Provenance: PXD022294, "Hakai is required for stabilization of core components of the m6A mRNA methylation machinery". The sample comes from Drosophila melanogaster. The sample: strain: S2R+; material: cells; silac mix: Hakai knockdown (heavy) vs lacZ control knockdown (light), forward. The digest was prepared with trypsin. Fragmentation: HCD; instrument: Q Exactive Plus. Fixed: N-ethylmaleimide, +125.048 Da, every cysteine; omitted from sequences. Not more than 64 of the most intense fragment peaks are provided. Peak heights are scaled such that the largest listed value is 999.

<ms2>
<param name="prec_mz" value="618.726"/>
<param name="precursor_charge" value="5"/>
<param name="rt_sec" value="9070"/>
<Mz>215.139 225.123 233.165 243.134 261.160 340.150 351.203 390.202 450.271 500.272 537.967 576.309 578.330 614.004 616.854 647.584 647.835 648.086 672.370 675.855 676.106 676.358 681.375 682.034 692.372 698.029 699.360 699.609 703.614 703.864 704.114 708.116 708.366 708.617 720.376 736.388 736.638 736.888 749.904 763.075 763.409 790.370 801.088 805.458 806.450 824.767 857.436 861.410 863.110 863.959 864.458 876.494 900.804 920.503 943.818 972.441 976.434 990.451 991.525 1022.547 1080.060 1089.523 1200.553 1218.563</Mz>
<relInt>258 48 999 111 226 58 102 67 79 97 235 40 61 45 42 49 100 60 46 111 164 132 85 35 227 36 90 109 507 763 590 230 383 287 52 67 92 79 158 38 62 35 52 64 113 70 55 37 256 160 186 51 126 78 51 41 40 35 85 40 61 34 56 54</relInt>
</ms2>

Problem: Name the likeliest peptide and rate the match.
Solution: FIELDANKDGFIDLHELKDALNQVGFK
Certainty: 99%

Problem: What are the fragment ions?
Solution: 215.139 -> int. IE-CO | 225.123 -> int. IE-H2O | 233.165 -> a2 | 243.134 -> int. IE | 261.160 -> b2 | 351.203 -> y3 | 390.202 -> b3 | 450.271 -> y4 | 500.272 -> y13³⁺ | 537.967 -> y14³⁺ | 576.309 -> y15³⁺ | 578.330 -> y5 | 614.004 -> y16³⁺ | 616.854 -> y11²⁺ | 672.370 -> y12-H2O²⁺ | 681.375 -> y12²⁺ | 682.034 -> y18³⁺ | 692.372 -> y6 | 720.376 -> y19³⁺ | 749.904 -> y13²⁺ | 763.075 -> y20³⁺ | 763.409 -> y20³⁺ M+1 | 801.088 -> y21³⁺ | 805.458 -> y7 | 806.450 -> y14²⁺ | 824.767 -> y22³⁺ | 863.110 -> y23³⁺ | 863.959 -> y15²⁺ | 864.458 -> y15²⁺ M+1 | 876.494 -> y8 | 900.804 -> y24³⁺ | 920.503 -> y16²⁺ | 943.818 -> y25³⁺ | 991.525 -> y9 | 1022.547 -> y18²⁺ | 1080.060 -> y19²⁺

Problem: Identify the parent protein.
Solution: Fimbrin (Fim, O61604), residues 23 to 49.

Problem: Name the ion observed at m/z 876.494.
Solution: m/z 876.494, ion y8, the last 8 residues (ALNQVGFK), charge 1+.

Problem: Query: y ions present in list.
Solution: y3, y4, y5, y6, y7, y8, y9, y11, y12, y13, y14, y15, y16, y18, y19, y20, y21, y22, y23, y24 and y25.

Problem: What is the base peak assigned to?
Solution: m/z 233.165 = a2; the first 2 residues (FI), charge 1+, minus CO.